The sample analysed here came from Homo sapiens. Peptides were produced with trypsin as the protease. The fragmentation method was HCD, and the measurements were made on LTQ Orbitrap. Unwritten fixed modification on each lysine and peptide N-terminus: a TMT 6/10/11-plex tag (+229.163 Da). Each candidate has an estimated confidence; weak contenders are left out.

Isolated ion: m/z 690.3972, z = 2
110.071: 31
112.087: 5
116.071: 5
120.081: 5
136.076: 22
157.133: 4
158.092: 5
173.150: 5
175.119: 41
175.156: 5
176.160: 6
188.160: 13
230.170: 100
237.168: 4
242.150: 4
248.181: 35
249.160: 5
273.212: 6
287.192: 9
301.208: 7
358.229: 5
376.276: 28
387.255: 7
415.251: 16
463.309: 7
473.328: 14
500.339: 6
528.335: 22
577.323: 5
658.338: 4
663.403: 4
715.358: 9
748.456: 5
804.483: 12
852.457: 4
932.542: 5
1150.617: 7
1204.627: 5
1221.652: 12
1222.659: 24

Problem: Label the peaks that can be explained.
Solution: 175.119 y1+, 852.457 y7+, 287.192 b1+, 415.251 b2+, 528.335 b3+, 804.483 b5+, 932.542 b6+, 158.092 y1-NH3+, 387.255 a2+, 500.339 a3+, 112.087 imm(R-NH3), 136.076 imm(Y), 230.170 intact tag

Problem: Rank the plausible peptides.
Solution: GQLYLQSSVR
P(correct): 99%